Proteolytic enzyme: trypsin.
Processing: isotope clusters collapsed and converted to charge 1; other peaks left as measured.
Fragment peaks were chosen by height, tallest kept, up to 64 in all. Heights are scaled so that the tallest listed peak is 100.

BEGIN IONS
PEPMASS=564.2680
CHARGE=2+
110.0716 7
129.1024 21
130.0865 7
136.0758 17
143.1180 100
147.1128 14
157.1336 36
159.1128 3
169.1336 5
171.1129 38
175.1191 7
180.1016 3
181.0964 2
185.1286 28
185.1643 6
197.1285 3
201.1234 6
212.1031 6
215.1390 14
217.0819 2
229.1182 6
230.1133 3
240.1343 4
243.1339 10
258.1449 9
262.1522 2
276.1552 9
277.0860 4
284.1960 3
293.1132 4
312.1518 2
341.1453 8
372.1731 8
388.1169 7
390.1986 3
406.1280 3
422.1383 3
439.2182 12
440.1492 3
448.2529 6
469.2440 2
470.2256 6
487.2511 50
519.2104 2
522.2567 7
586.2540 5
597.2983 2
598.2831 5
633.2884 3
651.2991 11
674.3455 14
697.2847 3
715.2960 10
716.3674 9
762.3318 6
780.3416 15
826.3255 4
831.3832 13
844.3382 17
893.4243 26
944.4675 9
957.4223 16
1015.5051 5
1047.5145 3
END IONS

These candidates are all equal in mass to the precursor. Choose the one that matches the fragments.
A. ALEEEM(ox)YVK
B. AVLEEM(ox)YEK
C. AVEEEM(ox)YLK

Choice B (AVLEEM(ox)YEK). b and y ions that find a matching peak: 2 for A, 9 for B and 3 for C.

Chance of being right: 99%
Matched peaks:
129.1024 → y1-H2O
130.0865 → y1-NH3
136.0758 → imm(Y)
143.1180 → a2
147.1128 → y1
171.1129 → b2
258.1449 → y2-H2O
276.1552 → y2
284.1960 → b3
372.1731 → LEE internal
388.1169 → EEM(ox)-H2O internal
406.1280 → EEM(ox) internal
422.1383 → EM(ox)Y-H2O internal
439.2182 → y3
440.1492 → EM(ox)Y internal
519.2104 → LEEM(ox) internal
522.2567 → y4-CH4SO
586.2540 → y4
651.2991 → y5-CH4SO
697.2847 → y5-H2O
715.2960 → y5
780.3416 → y6-CH4SO
826.3255 → y6-H2O
844.3382 → y6
893.4243 → y7-CH4SO
957.4223 → y7